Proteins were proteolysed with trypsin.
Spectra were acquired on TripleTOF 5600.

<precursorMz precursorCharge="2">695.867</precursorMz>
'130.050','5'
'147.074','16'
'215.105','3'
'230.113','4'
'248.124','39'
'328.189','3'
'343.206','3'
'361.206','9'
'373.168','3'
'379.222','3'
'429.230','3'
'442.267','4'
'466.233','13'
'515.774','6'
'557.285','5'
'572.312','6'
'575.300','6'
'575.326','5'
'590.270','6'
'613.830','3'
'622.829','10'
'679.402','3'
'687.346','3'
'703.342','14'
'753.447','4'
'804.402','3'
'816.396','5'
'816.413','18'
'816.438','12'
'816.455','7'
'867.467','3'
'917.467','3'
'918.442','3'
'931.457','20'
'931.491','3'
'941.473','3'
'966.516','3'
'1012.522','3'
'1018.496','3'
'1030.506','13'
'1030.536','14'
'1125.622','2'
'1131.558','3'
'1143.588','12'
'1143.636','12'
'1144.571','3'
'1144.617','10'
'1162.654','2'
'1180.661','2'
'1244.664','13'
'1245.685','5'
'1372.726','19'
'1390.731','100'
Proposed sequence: M(ox)NKAELIDVLTQ
Posterior probability: 0.99
Not ruled out: none in contention
Chemical formula: C59H103N15O21S | Theoretical neutral mass: 1389.7174 Da | Explained intensity: 69% | Cleavages seen: 7 of 11 | Protein: DNA-binding protein HupB (hupB, P9WMK7) | Position in protein: 3-14 | Specificity: one end was not made by the enzyme
Fragment matches: 147.074 (y1), 248.124 (y2), 361.206 (y3), 575.300 (y5), 590.270 (b5), 703.342 (b6), 816.438 (b7), 931.457 (b8), 466.233 (b8^2), 1030.536 (b9), 515.774 (b9^2), 1143.588 (b10), 572.312 (b10^2), 1244.664 (b11), 622.829 (b11^2), 130.050 (y1-NH3), 230.113 (y2-H2O), 442.267 (y4-H2O), 557.285 (y5-H2O), 1012.522 (b9-H2O), 1180.661 (b11-CH4SO), 613.830 (b11-H2O^2), 687.346 (precursor-NH3^2), 1390.731 (precursor), 215.105 (internal DV), 328.189 (internal IDV)